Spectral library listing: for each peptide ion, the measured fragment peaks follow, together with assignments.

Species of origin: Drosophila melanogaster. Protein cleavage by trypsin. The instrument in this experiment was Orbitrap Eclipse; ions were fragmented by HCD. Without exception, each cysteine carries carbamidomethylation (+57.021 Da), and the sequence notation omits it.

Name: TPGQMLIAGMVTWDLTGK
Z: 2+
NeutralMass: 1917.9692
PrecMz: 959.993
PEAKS
mz[155.081]=0.07 internal PG
mz[159.091]=0.26 W immonium
mz[171.112]=0.18 a2
mz[172.108]=0.06
mz[173.128]=0.06 internal VT-CO
mz[175.119]=0.13
mz[183.112]=0.07 internal VT-H2O
mz[185.092]=0.06
mz[186.087]=0.11 internal GQ
mz[197.128]=0.07
mz[199.107]=0.11 b2
mz[201.123]=0.10 internal VT
mz[204.134]=0.13 y2
mz[212.103]=0.11
mz[255.145]=0.06
mz[256.129]=0.07 b3
mz[273.156]=0.11
mz[283.140]=0.35 internal PGQ
mz[288.203]=0.12
mz[298.176]=0.06
mz[305.182]=0.21 y3
mz[317.127]=0.07 internal GQM
mz[325.187]=0.06
mz[349.150]=0.08
mz[356.194]=0.11 a4
mz[366.176]=0.06 b4-H2O
mz[384.188]=0.27 b4
mz[403.161]=0.11 internal TWD
mz[414.180]=0.22 internal PGQM
mz[418.266]=0.21 y4
mz[480.191]=0.13
mz[497.218]=0.09 b5-H2O
mz[499.269]=0.08
mz[510.237]=0.11
mz[515.228]=0.18 b5
mz[527.264]=0.23 internal PGQML
mz[533.293]=0.21 y5
mz[600.316]=0.18 a6
mz[610.301]=0.24 b6-H2O
mz[628.309]=0.20 b6
mz[640.347]=0.13 internal PGQMLI
mz[659.383]=0.07
mz[660.383]=0.15
mz[700.393]=0.17
mz[711.383]=0.07
mz[719.371]=0.21 y6
mz[723.383]=0.08 b7-H2O
mz[741.395]=0.14 b7
mz[794.419]=0.06 b8-H2O
mz[807.450]=0.07
mz[812.432]=0.07 b8
mz[820.419]=0.33 y7
mz[919.487]=0.16 y8
mz[1000.492]=0.08 b10
mz[1050.529]=0.10 y9
mz[1107.547]=0.54 y10
mz[1160.581]=0.09 y11-H2O
mz[1178.586]=1.00 y11
mz[1291.668]=0.66 y12
mz[1324.736]=0.07
mz[1404.753]=0.41 y13
mz[1535.792]=0.25 y14
mz[1607.871]=0.14
mz[1720.879]=0.09 y16
END
How sure: 0.99